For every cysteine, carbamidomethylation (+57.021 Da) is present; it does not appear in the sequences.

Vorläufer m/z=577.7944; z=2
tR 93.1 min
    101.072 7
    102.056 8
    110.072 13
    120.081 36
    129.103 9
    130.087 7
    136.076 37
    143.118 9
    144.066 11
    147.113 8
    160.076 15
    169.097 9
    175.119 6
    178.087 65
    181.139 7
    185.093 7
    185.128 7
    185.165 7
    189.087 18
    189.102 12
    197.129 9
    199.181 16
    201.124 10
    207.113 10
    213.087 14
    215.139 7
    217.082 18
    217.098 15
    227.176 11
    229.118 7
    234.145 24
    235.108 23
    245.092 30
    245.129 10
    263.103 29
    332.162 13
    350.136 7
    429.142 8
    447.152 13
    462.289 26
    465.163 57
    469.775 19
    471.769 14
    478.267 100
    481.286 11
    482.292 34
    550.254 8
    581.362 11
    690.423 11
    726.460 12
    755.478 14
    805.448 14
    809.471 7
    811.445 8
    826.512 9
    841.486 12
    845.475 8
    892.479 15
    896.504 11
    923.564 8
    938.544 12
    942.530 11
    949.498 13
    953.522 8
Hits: {"(+42.01)-YGSDIVPFSK": 0.99}
Mods: acetylation on the N-terminus | Error: +7.5 ppm | Share of listed intensity explained: 53% | Cleavages seen: 7 of 9 | Protein: X-ray repair cross-complementing protein 5 (XRCC5, P13010) | Organism: Homo sapiens | Neutral mass: 1153.574 Da | Order taken from the database: I5-V6, P7-F8
Ion assignments:
120.08 → F immonium
129.10 → y1-H2O
130.09 → y1-NH3
136.08 → Y immonium
147.11 → y1
178.09 → a1
197.13 → int VP
201.12 → int DI-CO
229.12 → int DI
234.15 → y2
235.11 → a2
245.09 → b2-H2O
245.13 → int PF
263.10 → b2
332.16 → int PFS
350.14 → b3
447.15 → b4-H2O
465.16 → b4
478.27 → y4
690.42 → y6
805.45 → y7
892.48 → y8
949.50 → y9

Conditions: Species sampled: Homo sapiens. The sample: strain: SH-SY5Y; material: cells; genotype: tetracycline-inducible TrkA expression, induced; treatment: NGF, unstimulated control (SILAC mix); method: Q Exactive, triple SILAC labelling; extract: TrkA interactome pull-down; silac time points: 0, 5, 10 min. Proteins were subjected to digestion with trypsin. Note that fragmentation was by HCD.